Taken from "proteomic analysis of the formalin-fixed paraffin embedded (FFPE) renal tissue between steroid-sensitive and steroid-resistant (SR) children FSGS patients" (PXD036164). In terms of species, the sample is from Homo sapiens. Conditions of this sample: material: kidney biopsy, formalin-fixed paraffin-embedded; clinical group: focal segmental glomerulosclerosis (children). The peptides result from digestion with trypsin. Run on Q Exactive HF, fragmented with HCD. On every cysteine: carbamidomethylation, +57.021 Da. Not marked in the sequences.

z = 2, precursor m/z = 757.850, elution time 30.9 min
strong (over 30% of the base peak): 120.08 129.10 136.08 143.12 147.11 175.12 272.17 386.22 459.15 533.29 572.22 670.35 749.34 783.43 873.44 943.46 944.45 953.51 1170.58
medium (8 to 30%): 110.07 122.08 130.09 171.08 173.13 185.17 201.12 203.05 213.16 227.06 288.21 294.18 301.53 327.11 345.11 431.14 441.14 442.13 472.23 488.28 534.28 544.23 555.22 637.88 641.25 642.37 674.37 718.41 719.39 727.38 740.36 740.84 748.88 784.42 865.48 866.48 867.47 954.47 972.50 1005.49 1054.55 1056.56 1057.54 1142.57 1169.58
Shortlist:
- (fo)-DSNNLCLHFNPR, probability 0.80
Observed mass: 1513.685 Da
Fragment assignments: 110.07 [Imm-H], 120.08 [Imm-F], 175.12 [y1], 272.17 [y2], 345.11 [b3], 386.22 [y3], 441.14 [b4-H2O], 442.13 [b4-NH3], 459.15 [b4], 472.23 [y7(2+)], 533.29 [y4], 572.22 [b5], 670.35 [y5], 749.34 [p-NH3(2+)], 783.43 [y6], 943.46 [y7], 1056.56 [y8], 1170.58 [y9]